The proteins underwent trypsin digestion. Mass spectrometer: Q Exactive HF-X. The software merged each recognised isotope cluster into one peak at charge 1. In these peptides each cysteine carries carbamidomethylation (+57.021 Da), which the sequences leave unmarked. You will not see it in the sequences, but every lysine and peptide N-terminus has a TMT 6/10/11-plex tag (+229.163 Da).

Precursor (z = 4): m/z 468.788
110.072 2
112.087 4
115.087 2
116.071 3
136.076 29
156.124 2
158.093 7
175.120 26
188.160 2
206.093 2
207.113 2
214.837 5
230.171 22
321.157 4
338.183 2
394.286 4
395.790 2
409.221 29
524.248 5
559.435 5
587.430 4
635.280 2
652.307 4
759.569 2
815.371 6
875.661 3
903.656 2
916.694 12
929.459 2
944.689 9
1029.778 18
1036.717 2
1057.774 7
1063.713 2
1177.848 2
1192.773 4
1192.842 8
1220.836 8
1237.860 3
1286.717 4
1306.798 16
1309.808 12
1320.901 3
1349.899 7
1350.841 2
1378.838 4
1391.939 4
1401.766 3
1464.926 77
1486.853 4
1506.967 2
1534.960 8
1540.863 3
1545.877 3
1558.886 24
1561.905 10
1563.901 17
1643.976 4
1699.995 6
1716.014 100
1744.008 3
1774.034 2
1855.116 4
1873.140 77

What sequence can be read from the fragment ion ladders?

A precursor at m/z 468.788 with charge 4+ means a neutral mass of 1871.123 Da.

y ladder, read from the C-terminal end, beginning with water plus a proton (19.018):
y1 175.120: +156.102 = R
y2 338.183: +163.063 = Y
y3 409.221: +71.038 = A
y4 524.248: +115.027 = D
y5 652.307: +128.059 = Q
y6 815.371: +163.064 = Y
From the last y ion up to MH+: 1056.76 = a gap (residues unknown)

b series, read from the N-terminus, starting from a proton (1.007):
b1 587.430: +586.423 = K(+229.16) with the terminal +229.16
b2 944.689: +357.259 = K(+229.16)
b3 1057.774: +113.085 = L/I
b4 1220.836: +163.062 = Y
b? 1534.960: +314.124 = a gap that may be Q + W (this step gives no order)
From the last b ion to the whole peptide (MH+, less water): 319.16 = a gap that may be R + Y (this step gives no order)

KKIYQDAYR matches; calculated mass 1871.124 Da. These steps cannot tell L from I.

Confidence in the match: firm
Annotation:
m/z 112.09: imm(R-NH3)
m/z 136.08: imm(Y)
m/z 158.09: y1-NH3
m/z 175.12: y1
m/z 230.17: cleaved tag
m/z 321.16: y2-NH3
m/z 338.18: y2
m/z 409.22: y3
m/z 524.25: y4
m/z 559.44: a1
m/z 587.43: b1
m/z 635.28: y5-NH3
m/z 652.31: y5
m/z 815.37: y6
m/z 916.69: a2
m/z 944.69: b2
m/z 1029.78: a3
m/z 1057.77: b3
m/z 1192.84: a4
m/z 1220.84: b4
m/z 1506.97: a7
m/z 1534.96: b7